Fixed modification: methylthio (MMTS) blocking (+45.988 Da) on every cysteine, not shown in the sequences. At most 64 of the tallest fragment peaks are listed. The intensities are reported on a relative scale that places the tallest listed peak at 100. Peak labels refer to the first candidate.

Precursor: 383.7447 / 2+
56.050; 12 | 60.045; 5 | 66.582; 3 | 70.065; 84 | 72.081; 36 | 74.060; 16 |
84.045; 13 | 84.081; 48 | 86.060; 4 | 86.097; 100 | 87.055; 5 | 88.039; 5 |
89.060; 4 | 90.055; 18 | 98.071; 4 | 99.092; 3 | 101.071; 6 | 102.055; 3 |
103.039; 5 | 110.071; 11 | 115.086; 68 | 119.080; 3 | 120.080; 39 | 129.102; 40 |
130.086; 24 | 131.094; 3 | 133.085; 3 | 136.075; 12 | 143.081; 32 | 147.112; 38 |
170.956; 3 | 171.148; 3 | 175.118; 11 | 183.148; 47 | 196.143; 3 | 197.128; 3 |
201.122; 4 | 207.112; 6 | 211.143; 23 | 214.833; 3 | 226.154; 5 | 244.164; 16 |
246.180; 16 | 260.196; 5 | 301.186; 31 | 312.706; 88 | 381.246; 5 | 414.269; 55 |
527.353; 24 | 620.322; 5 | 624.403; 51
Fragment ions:
y_1: 147.112
y_2: 244.164
y_3: 301.186
y_4: 414.269
y_5: 527.353
y_6: 624.403
y_6++: 312.706
b_2: 143.081
y_1-H2O: 129.102
y_1-NH3: 130.086
y_2-H2O: 226.154
a_2: 115.086
internal PI-CO: 183.148
internal PI: 211.143
internal PILG: 381.246
P immonium: 70.065
K-NH3 immonium: 84.081
L/I immonium: 86.097
Proposed peptide: AAPILGPK - very high, 99%
PTMs: none
Formula: C36H63N9O9
Calculated mass: 765.4749 Da
Mass error: -0.0 ppm
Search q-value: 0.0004
Neutral mass: 765.475 Da
Order taken from the database: none

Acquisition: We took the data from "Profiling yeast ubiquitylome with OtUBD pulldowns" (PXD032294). Sampled organism(s): Saccharomyces cerevisiae. The sample: material: whole cell lysate, affinity pulldown eluate; medium: YPD; time: mid-exponential phase. The enzyme used for digestion was trypsin. Spectra from Q Exactive.